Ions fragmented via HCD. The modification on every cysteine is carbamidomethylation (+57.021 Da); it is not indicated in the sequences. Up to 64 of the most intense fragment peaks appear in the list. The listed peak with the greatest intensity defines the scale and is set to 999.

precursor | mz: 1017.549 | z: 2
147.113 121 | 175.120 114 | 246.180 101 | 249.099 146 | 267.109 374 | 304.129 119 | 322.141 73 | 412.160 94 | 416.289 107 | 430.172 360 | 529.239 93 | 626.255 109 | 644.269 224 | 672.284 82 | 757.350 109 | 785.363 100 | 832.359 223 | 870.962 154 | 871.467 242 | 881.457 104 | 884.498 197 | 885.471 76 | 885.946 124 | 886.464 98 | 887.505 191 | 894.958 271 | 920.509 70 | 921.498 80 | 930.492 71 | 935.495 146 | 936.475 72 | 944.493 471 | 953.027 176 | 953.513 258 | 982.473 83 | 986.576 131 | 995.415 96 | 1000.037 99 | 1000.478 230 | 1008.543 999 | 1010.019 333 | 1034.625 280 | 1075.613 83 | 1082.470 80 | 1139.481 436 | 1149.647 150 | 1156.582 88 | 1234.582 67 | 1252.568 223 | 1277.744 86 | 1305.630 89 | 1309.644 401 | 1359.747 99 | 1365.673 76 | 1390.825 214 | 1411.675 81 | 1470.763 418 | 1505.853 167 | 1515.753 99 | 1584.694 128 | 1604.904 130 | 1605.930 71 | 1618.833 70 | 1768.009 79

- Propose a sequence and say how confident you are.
  EHYVDLKDRPFFAGLVK (confidence 99%)

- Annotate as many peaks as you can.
  147.113 (y1 +K); 246.180 (y2 +V); 416.289 (y4 +GL); 1034.625 (y9); 1149.647 (y10 +D); 1277.744 (y11 +K); 1390.825 (y12 +L); 1505.853 (y13 +D); 1604.904 (y14 +V); 1768.009 (y15 +Y); 884.498 (y15^2); 953.027 (y16^2 +H); 267.109 (b2 +EH); 430.172 (b3 +Y); 529.239 (b4 +V); 644.269 (b5 +D); 757.350 (b6 +L); 1000.478 (b8 +KD); 1156.582 (b9 +R); 1618.833 (b13); 894.958 (b15^2 +GL); 944.493 (b16^2 +V); 249.099 (b2-H2O); 412.160 (b3-H2O); 626.255 (b5-H2O); 982.473 (b8-H2O); 885.946 (b15-H2O^2); 935.495 (b16-H2O^2); 1008.543 (prec-H2O^2)